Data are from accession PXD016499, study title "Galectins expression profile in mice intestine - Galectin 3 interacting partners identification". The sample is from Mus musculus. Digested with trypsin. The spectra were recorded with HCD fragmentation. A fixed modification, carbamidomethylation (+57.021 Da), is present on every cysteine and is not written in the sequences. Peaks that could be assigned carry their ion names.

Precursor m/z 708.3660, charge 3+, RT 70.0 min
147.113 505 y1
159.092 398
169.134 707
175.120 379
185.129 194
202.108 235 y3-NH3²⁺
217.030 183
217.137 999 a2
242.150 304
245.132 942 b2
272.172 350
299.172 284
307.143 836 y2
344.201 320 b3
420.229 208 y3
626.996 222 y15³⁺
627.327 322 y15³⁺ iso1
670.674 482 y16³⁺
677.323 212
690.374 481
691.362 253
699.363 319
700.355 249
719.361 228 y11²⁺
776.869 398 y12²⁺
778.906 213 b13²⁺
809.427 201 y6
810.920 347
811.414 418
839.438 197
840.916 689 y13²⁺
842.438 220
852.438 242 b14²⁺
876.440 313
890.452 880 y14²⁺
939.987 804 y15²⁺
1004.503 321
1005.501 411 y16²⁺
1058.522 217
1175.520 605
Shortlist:
* IMVVKDVEREDIEFICK [very high]
PTMs: only the fixed ones
Chemical formula: C93H155N23O29S2
Precursor mass error: -1.9 ppm
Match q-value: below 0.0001
Protein match: T-complex protein 1 subunit delta (Cct4, P80315)
Protein's organism: Mus musculus
Observed mass: 2122.076 Da
Residues the ladder does not order: V7-D11, I12-E13